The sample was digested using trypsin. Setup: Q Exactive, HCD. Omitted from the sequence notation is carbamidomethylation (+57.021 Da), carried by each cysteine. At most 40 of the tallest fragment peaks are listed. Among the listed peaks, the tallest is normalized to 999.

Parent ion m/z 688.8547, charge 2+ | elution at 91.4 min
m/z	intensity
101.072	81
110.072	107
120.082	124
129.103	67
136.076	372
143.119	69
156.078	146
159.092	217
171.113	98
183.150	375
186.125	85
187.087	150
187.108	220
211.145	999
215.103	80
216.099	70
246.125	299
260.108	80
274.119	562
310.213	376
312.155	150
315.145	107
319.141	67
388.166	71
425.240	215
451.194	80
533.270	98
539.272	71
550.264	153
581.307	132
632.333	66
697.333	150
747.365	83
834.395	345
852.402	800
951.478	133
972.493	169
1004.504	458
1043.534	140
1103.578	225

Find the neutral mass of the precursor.
In daltons, 1375.695, from (m/z − 1.00728) × 2.

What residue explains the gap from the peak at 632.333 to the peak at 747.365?
The peaks are 115.032 apart, matching aspartate (D) with residue mass 115.027.

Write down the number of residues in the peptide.
13 amino acid residues.

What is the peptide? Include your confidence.
* SWVGLSDVATEGR | 0.90

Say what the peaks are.
533.270 y5
632.333 y6 +V
747.365 y7 +D
834.395 y8 +S
1004.504 y10 +GL
1103.578 y11 +V
274.119 b2 +SW
246.125 a2
159.092 imm(W)

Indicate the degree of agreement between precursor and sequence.
The calculated m/z is 688.8439, so the error is +15.7 ppm.